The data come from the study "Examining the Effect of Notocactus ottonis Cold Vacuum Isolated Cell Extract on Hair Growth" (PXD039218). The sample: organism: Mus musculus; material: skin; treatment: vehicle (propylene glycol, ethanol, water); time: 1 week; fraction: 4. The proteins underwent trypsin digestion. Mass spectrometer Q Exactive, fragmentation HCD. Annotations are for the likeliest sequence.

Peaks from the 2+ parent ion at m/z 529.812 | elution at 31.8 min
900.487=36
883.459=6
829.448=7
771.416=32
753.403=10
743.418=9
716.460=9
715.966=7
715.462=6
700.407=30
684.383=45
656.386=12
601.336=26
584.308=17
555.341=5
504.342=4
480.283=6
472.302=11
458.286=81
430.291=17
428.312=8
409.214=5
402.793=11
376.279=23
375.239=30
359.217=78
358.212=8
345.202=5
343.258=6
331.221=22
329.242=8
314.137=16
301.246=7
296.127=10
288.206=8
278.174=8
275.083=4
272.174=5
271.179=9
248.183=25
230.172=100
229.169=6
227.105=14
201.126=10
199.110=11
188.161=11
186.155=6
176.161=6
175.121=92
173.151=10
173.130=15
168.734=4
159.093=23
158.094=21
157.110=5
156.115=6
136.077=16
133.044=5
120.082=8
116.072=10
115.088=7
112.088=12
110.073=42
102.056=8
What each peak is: 175.121 (y1); 288.206 (y2); 375.239 (y3); 601.336 (y5); 700.407 (y6); 359.217 (b1); 458.286 (b2); 555.341 (b3); 684.383 (b4); 771.416 (b5); 157.110 (y1-H2O); 158.094 (y1-NH3); 271.179 (y2-NH3); 358.212 (y3-NH3); 584.308 (y5-NH3); 753.403 (b5-H2O); 331.221 (a1); 430.291 (a2); 656.386 (a4); 743.418 (a5); 173.130 (internal SL-CO); 199.110 (internal PE-CO); 201.126 (internal SL); 227.105 (internal PE); 296.127 (internal PES-H2O); 314.137 (internal PES); 102.056 (immonium E); 112.088 (immonium R-NH3); 230.172 (tag ion)
Candidates, best first: {"(tmt)-EVPESLR": "high"}
Molecular formula: C43[13C]4H80N11[15N]O15
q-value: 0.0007
Protein: Epiplakin (Eppk1, Q8R0W0)
Precursor neutral mass: 1057.609 Da
Order not shown by the fragments: none